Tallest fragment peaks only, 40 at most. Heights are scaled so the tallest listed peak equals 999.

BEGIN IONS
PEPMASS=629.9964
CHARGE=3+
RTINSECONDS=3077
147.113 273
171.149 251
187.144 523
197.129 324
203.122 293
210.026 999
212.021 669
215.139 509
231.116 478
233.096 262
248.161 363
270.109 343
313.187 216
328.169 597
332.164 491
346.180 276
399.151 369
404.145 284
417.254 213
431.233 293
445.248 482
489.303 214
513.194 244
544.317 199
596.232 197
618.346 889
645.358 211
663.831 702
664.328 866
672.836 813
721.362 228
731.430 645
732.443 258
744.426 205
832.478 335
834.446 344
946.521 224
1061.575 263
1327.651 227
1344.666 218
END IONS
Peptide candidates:
1. ITMVVPGDENTIEQLTK | very strong
Calculated mass: 1886.9659 Da; Precursor error: +0.8 ppm; Bond coverage: 11 of 16; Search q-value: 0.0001; Protein: Acetolactate synthase small subunit (ilvH, Q55141); Protein positions: 46-62; Taxon: Synechocystis sp.
Peak assignments: 147.113 -> y1, 187.144 -> a2, 197.129 -> b2-H2O, 203.122 -> MV-CO internal, 215.139 -> b2, 231.116 -> MV internal, 233.096 -> TM internal, 248.161 -> y2, 270.109 -> PGD internal, 328.169 -> b3-H2O, 332.164 -> TMV internal, 346.180 -> b3, 399.151 -> PGDE internal, 417.254 -> a4, 431.233 -> TMVV internal, 445.248 -> b4, 489.303 -> y4, 513.194 -> PGDEN internal, 544.317 -> b5, 618.346 -> y5, 663.831 -> y12-H2O++, 664.328 -> y12-NH3++, 672.836 -> y12++, 731.430 -> y6, 832.478 -> y7, 946.521 -> y8, 1344.666 -> y12
Probably co-isolated: VVNILQSFSPR (2+), giving 313.187 -> b3, 721.362 -> y6, 834.446 -> y7, 1061.575 -> y9

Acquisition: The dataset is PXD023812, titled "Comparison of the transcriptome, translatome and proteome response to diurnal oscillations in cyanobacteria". Source organism: Synechocystis sp. PCC 6803 substr. GT-I. The sample: strain: PCC 6803 substrain GT-I; material: cells; medium: BG-11; setting: turbidostat photobioreactor, artificial day-night light regime, 7% CO2. Proteolysis was carried out with trypsin. Measured on Q Exactive HF (HCD).